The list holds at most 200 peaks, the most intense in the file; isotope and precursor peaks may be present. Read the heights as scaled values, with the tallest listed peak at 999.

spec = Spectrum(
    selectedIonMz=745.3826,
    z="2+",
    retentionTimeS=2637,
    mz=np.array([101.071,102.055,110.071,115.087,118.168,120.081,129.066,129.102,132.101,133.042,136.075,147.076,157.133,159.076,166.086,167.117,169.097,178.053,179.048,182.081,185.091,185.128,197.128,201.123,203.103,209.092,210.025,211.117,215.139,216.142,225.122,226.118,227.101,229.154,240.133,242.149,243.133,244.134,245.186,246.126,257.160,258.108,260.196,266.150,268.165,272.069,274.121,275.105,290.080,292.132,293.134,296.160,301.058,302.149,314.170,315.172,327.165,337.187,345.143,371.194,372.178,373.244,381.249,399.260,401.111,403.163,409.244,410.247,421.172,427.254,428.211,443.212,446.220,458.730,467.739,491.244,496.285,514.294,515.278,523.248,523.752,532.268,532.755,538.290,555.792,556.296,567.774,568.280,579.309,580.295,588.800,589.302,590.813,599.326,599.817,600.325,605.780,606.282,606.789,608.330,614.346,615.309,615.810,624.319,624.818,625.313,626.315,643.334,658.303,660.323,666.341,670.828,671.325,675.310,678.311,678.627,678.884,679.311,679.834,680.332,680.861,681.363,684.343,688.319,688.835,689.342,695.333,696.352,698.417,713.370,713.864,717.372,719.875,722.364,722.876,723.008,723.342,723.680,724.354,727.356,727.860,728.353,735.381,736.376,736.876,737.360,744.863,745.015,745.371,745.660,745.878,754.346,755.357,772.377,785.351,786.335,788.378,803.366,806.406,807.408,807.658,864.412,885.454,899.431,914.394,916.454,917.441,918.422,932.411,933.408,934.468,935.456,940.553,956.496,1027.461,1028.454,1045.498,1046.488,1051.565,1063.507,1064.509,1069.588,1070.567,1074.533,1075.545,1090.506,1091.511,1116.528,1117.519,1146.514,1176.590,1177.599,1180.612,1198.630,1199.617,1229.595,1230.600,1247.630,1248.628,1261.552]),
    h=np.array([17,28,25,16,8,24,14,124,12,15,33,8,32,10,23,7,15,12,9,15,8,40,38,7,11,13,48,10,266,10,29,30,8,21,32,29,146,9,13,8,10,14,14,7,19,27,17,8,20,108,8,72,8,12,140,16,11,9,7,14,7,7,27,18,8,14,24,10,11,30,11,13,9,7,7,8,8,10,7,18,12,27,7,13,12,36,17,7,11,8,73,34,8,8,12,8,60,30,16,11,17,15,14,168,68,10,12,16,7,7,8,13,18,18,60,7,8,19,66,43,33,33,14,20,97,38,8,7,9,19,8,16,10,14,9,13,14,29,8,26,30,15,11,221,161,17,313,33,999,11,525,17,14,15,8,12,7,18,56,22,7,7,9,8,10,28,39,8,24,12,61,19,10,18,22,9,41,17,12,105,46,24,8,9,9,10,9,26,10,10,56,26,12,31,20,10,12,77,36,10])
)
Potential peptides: {"EIALEQKKEEC[Carbamidomethyl]L": "99%"}
Mass error: +0.8 ppm | Bond coverage: 11 of 11 | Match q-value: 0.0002 | Protein match: ELKS/Rab6-interacting/CAST family member 1 (ERC1, Q8IUD2) | Position in protein: 700-711
Peak labels: 101.071 [immonium Q]; 102.055 [a1+]; 132.101 [y1+]; 133.042 [immonium C(cam)]; 157.133 [int(IA-CO)]; 185.128 [int(IA)]; 215.139 [a2+]; 216.142 [a2+ isotope]; 225.122 [b2-H2O+]; 243.133 [b2+]; 244.134 [b2+ isotope]; 257.160 [int(QK)]; 258.108 [int(EQ)]; 272.069 [int(EC[Carbamidomethyl]-H2O)]; 274.121 [y2-H2O+]; 290.080 [int(EC[Carbamidomethyl])]; 292.132 [y2+]; 293.134 [y2+ isotope]; 296.160 [b3-H2O+]; 314.170 [b3+]; 315.172 [b3+ isotope]; 371.194 [int(LEQ)]; 399.260 [a4+]; 403.163 [y3-H2O+]; 409.244 [b4-H2O+]; 410.247 [b4-H2O+ isotope]; 421.172 [y3+]; 427.254 [b4+]; 458.730 [y7-H2O++]; 467.739 [y7++]; 514.294 [int(EQKK)]; 515.278 [int(KKEE)]; 523.248 [y8-H2O++]; 523.752 [y8-H2O++ isotope]; 538.290 [b5-H2O+]; 556.296 [b5+]; 588.800 [y9++]; 589.302 [y9++ isotope]; 590.813 [b10-H2O++]; 599.817 [b10++]; 615.309 [y10-H2O++]; 615.810 [y10-H2O++ isotope]; 624.319 [y10++]; 624.818 [y10++ isotope]; 666.341 [b6-H2O+]; 670.828 [b11-H2O++]; 671.325 [b11-NH3++]; 678.311 [y5+]; 679.311 [y5+ isotope]; 679.834 [b11++]; 680.332 [b11++ isotope]; 680.861 [y11++]; 681.363 [y11++ isotope]; 736.376 [parent-H2O++]; 736.876 [parent-H2O++ isotope]; 806.406 [y6+]; 807.408 [y6+ isotope]; 916.454 [y7-H2O+]; 917.441 [y7-NH3+]; 934.468 [y7+]; 940.553 [b8+]; 1045.498 [y8-H2O+]; 1046.488 [y8-NH3+]; 1063.507 [y8+]; 1064.509 [y8+ isotope]; 1069.588 [b9+]; 1176.590 [y9+]; 1177.599 [y9+ isotope]; 1180.612 [b10-H2O+]; 1198.630 [b10+]; 1230.600 [y10-NH3+]; 1247.630 [y10+]; 1248.628 [y10+ isotope]

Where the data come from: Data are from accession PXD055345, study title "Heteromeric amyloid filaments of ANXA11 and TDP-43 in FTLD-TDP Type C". The sample is from Homo sapiens. Sample details: material: prefrontal cortex, sarkosyl-insoluble filament extract; clinical group: FTLD-TDP type C; extract: sarkosyl-insoluble, chymotrypsin digest; fraction: 1. The digesting enzyme was chymotrypsin. Instrument: Q Exactive Plus (fragmentation by HCD).